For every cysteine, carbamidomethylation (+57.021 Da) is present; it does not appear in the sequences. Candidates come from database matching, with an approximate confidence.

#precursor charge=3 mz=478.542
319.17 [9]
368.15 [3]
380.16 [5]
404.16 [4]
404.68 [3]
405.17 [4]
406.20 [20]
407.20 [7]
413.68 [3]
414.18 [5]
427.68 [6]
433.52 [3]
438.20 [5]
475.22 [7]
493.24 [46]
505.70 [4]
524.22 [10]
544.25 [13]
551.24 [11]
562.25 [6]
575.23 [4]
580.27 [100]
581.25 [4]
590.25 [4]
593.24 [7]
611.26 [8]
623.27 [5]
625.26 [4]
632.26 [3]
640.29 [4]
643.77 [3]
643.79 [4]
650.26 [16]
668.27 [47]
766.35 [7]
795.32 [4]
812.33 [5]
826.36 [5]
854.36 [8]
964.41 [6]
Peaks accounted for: 319.17 = y3 +SGR | 406.20 = y4 +S | 493.24 = y5 +S | 580.27 = y6 +S | 766.35 = y7 +W | 380.16 = b4 | 524.22 = b6 +SG | 611.26 = b7 +S | 668.27 = b8 +G | 854.36 = b9 +W | 427.68 = b9^2 | 475.22 = y5-18 | 562.25 = y6-18 | 593.24 = b7-18 | 650.26 = b8-18 | 505.70 = b11-18^2 | 826.36 = a9
First choice: GQHGSGSGWSSSSGR
Reliability: confident, 99%
Calculated monoisotopic mass: 1432.6080 Da
Share of listed intensity explained: 74%
From protein: Hornerin (HRNR, Q86YZ3)
Taxon: Homo sapiens
Termini: one end was not made by the enzyme

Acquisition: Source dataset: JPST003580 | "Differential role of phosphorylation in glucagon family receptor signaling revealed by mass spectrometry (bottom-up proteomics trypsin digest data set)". The specimen is from Homo sapiens. Conditions of this sample: strain: FreeStyle 293-F; material: cells; treatment: glucagon (1-29); dose: 1 µM; time: 10 min. Proteins were subjected to digestion with trypsin.